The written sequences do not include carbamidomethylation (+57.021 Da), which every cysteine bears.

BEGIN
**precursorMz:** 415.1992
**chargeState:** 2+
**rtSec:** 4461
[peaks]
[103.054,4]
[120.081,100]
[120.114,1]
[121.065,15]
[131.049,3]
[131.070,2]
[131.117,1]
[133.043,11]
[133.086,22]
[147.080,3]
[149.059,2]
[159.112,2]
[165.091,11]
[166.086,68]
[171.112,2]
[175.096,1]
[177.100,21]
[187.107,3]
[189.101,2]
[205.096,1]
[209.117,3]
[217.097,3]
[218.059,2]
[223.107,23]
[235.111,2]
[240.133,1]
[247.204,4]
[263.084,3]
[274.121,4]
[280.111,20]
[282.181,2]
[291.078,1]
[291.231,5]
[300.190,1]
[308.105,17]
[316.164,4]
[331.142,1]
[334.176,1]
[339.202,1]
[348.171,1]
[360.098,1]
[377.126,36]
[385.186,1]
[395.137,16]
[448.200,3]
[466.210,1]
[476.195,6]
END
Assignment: CFSVLGF [moderate, 75%]
Observed mass: 828.384 Da
Annotated peaks:
| m/z | ion |
|---|---|
| 166.086 | y1 |
| 223.107 | y2 |
| 308.105 | b2 |
| 395.137 | b3 |
| 205.096 | y2-H2O |
| 377.126 | b3-H2O |
| 476.195 | b4-H2O |
| 133.043 | a1 |
| 280.111 | a2 |
| 159.112 | int(SV-CO) |
| 171.112 | int(LG) |
| 187.107 | int(SV) |
| 282.181 | int(SVL-H2O) |
| 300.190 | int(SVL) |
| 316.164 | int(FSV-H2O) |
| 334.176 | int(FSV) |
| 120.081 | imm(F) |

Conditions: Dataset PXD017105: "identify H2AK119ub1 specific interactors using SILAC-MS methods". This one is from Homo sapiens. Conditions of this sample: strain: HEK293T; material: nuclear extract pull-down; extract: mononucleosome pull-down, in-gel digest; bait: H2AK119ub1 mononucleosome and unmodified H2A mononucleosome mixed. The peptides result from digestion with trypsin. Data were collected with HCD fragmentation on Q Exactive.